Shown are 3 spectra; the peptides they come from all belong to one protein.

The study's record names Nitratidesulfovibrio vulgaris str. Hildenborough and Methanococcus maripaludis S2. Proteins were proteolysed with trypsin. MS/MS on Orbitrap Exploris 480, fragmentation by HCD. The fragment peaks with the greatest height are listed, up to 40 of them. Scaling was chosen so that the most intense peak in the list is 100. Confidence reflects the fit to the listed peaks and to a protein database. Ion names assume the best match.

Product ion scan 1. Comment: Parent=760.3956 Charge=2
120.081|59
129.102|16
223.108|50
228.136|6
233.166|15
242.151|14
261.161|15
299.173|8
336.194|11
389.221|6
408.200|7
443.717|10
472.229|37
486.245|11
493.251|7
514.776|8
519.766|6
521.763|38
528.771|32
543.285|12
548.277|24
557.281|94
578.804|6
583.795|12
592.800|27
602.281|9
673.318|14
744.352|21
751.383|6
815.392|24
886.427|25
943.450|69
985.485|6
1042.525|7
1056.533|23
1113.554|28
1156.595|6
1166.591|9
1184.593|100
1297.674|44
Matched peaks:
y2 +FG: 223.11
y3 +L: 336.19
b6: 602.28
b7 +A: 673.32
b8 +A: 744.35
b9 +A: 815.39
b9(2+): 408.20
b10 +A: 886.43
b10(2+): 443.72
b11 +G: 943.45
b11(2+): 472.23
b12 +L: 1056.53
b12(2+): 528.77
b13 +G: 1113.55
b13(2+): 557.28
b14 +A: 1184.59
b14(2+): 592.80
b15 +L: 1297.67
y4-18: 389.22
b12-18(2+): 519.77
b13-18(2+): 548.28
b14-18: 1166.59
b14-18(2+): 583.80
a14: 1156.60
p-18(2+): 751.38
internal GLG: 228.14
internal LF-28: 233.17
internal AGL: 242.15
internal LF: 261.16
internal AGLG: 299.17
immonium F: 120.08
Assignment: KEDTGAAAAAGLGALFG, 99%

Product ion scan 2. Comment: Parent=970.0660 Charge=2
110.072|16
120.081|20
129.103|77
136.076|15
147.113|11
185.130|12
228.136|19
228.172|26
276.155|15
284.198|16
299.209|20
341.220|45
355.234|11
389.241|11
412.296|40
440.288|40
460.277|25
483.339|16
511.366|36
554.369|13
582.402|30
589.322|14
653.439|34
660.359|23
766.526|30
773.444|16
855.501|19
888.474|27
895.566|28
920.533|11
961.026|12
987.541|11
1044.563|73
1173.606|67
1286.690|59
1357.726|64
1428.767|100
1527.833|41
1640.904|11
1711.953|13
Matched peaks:
y1 +K: 147.11
y2 +E: 276.16
y3 +I: 389.24
y4 +A: 460.28
y5 +E: 589.32
y6 +A: 660.36
y7 +I: 773.44
y8 +D: 888.47
y9 +V: 987.54
y10 +G: 1044.56
y11 +E: 1173.61
y12 +L: 1286.69
y13 +A: 1357.73
y14 +A: 1428.77
y15 +V: 1527.83
y16 +L: 1640.90
y17 +A: 1711.95
y18(2+) +K: 920.53
b2 +VK: 228.17
b3 +A: 299.21
b4 +L: 412.30
b5 +V: 511.37
b6 +A: 582.40
b7 +A: 653.44
b8 +L: 766.53
b9 +E: 895.57
y1-18: 129.10
internal AL: 185.13
internal ALV: 284.20
internal ALVA: 355.23
Assignment: VKALVAALEGVDIAEAIEK, 99%

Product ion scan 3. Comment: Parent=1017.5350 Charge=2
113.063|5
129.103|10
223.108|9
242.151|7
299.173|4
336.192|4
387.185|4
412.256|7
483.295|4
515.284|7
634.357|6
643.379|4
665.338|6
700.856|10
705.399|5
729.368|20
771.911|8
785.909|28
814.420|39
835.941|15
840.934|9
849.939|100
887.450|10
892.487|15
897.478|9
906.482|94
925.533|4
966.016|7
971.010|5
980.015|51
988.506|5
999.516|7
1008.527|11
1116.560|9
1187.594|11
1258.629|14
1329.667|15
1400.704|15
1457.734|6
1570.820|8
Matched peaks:
y2 +FG: 223.11
y3 +L: 336.19
y7: 634.36
y8 +A: 705.40
b3 +KEE: 387.19
b4 +K: 515.28
b5 +K: 643.38
b7 +ED: 887.45
b8 +T: 988.51
b10 +GA: 1116.56
b11 +A: 1187.59
b12 +A: 1258.63
b13 +A: 1329.67
b13(2+): 665.34
b14 +A: 1400.70
b14(2+): 700.86
b15 +G: 1457.73
b15(2+): 729.37
b16 +L: 1570.82
b16(2+): 785.91
b17(2+) +G: 814.42
b18(2+) +A: 849.94
b19(2+) +L: 906.48
b20(2+) +F: 980.02
b18-18(2+): 840.93
b19-18(2+): 897.48
b20-18(2+): 971.01
p-18(2+): 1008.53
internal AGL: 242.15
internal AGLG: 299.17
Assignment: KEEKKEDTGAAAAAGLGALFG, 99%

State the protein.
Large ribosomal subunit protein P1 (P1, Q6M0L2, Methanococcus maripaludis).

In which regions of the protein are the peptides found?
VKALVAALEGVDIAEAIEK (38-56), KEEKKEDTGAAAAAGLGALFG (79-99), KEDTGAAAAAGLGALFG (83-99).

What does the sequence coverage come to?
40 of 99 residues; coverage 40%.